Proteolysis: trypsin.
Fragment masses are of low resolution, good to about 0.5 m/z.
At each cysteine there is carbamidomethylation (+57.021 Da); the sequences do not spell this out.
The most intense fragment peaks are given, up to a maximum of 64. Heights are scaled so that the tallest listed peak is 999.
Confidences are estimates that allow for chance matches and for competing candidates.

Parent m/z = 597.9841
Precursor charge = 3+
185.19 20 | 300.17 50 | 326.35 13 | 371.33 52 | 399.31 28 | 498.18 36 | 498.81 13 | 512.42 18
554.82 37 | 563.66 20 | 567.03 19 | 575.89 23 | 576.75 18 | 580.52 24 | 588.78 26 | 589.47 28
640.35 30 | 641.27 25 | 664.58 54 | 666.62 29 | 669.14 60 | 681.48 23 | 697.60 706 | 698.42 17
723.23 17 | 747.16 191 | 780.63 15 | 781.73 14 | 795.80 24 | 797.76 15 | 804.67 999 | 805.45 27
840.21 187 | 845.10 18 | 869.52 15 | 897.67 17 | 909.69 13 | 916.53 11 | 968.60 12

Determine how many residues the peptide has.
16 residues long.

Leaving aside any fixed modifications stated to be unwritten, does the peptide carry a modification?
The answer is yes: a heavy SILAC label on R16.

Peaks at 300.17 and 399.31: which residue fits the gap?
A gap of 99.14 fits valine (V), residue mass 99.07.

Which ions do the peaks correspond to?
640.35 = y5 | 554.82 = y9++ | 669.14 = y11++ +EV | 697.60 = y12++ +G | 747.16 = y13++ +V | 840.21 = y15++ +AD | 300.17 = b3 +LAD | 399.31 = b4 +V | 371.33 = a4 | 804.67 = y14++ or b15++

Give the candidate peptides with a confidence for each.
LADVGEVIHFAQAQQR[Label:13C(6)15N(4)] - high, 99%

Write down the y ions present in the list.
y5, y9, y11, y12, y13 and y15.

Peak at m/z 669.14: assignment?
Peak m/z 669.14 -> y11++: the last 11 residues (EVIHFAQAQQR), charge 2+.

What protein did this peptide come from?
Anthranilate/para-aminobenzoate synthase component I (pabB, A0A0H3K7H3), residues 35 to 50.

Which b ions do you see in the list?
b3 and b4.